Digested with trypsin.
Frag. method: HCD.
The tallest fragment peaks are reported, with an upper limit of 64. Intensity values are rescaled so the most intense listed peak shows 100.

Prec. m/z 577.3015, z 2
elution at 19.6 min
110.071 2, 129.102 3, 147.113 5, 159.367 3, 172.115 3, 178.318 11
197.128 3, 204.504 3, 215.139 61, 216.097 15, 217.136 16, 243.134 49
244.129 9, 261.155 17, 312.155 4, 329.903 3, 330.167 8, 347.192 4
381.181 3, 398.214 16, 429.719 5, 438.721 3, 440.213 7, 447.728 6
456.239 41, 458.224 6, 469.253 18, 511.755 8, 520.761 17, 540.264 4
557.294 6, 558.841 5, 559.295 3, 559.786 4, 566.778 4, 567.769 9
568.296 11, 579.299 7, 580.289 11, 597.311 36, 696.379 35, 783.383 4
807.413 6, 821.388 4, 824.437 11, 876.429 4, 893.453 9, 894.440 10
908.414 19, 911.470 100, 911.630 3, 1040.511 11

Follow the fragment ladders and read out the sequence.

The neutral mass calculated from the precursor m/z 577.3015 and charge 2+ is 1152.588 Da.

y series, read from the C-terminus, beginning at water plus a proton (19.018):
y1 147.113: +128.095 = K
y2 261.155: +114.042 = N
y3 398.214: +137.059 = H
y4 469.253: +71.039 = A
y5 597.311: +128.058 = Q
y6 696.379: +99.068 = V
y7 824.437: +128.058 = Q
y8 911.470: +87.033 = S
y9 1040.511: +129.041 = E
The gap from the last y ion to the whole peptide (MH+) is 113.08, which corresponds to L/I

b ions read from the N-terminal end; the starting point is a proton (1.007):
b2 243.134: +242.127 = possibly E + L/I, or K + N (order not shown)
b3 330.167: +87.033 = S
b4 458.224: +128.057 = Q
b5 557.294: +99.070 = V
b(n) 893.453: +336.159 = an unassigned stretch
From the last b ion up to MH+ less water: 242.13 = possibly E + L/I, or K + N (order not shown)

Spectrum assigned to LESQVQAHNK (calc. 1152.589 Da). Caveat: nothing in these steps tells L from I.

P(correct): 99%
Matched peaks:
mz,ion
110.071,immonium H
129.102,y1-H2O
147.113,y1
215.139,a2
216.097,internal-SQ
243.134,b2
244.129,y2-NH3
261.155,y2
312.155,b3-H2O
330.167,b3
398.214,y3
440.213,b4-H2O
447.728,y8-NH3^2+
456.239,y8^2+
458.224,b4
469.253,y4
511.755,y9-H2O^2+
520.761,y9^2+
540.264,b5-NH3
557.294,b5
568.296,parent-H2O^2+
580.289,y5-NH3
597.311,y5
696.379,y6
807.413,y7-NH3
824.437,y7
876.429,b8-NH3
893.453,b8
894.440,y8-NH3
911.470,y8
1040.511,y9